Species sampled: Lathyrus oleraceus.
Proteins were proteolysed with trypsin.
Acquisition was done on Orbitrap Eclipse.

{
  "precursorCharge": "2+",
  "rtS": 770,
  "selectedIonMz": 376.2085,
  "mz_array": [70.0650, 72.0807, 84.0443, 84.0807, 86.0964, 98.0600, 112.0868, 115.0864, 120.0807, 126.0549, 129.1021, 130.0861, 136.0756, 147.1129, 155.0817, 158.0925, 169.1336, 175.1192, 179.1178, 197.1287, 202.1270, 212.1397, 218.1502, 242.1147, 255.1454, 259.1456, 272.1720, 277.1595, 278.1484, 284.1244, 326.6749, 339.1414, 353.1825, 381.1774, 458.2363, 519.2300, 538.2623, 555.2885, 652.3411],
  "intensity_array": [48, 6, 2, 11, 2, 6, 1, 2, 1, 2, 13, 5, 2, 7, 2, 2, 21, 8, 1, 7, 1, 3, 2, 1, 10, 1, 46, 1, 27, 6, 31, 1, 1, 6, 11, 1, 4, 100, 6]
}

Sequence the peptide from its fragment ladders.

Converting the precursor at m/z 376.2085 (2+) to neutral mass gives 750.402 Da.

The y series is read from the C-terminus and starts from water plus a proton (19.018):
y1 175.1192: +156.1014 = R
y2 272.1720: +97.0528 = P
y? 458.2363: +186.0643 = a gap consistent with W, or A + D, or E + G
y? 555.2885: +97.0522 = P
y? 652.3411: +97.0526 = P
Going from the last y ion to the whole peptide (MH+): 99.07 = V

Partial sequence: VPP{186.0643}PR.

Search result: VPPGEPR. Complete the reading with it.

- GE: calculated 186.064, observed 186.0643
The whole peptide comes to 750.402 Da, against 750.402 measured.

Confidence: confident
Explained peaks:
555.2885: y(5)
70.0650: Imm-P
272.1720: y(2)
326.6749: y(6)^2
278.1484: y(5)^2
169.1336: a(2)
458.2363: y(4)
255.1454: y(2)-NH3
175.1192: y(1)
197.1287: b(2)
72.0807: Imm-V
381.1774: internal PPGE
284.1244: internal PGE
652.3411: y(6)
538.2623: y(5)-NH3
155.0817: internal PG
158.0925: y(1)-NH3
84.0443: Imm-E-H2O
112.0868: Imm-R-NH3
179.1178: b(2)-H2O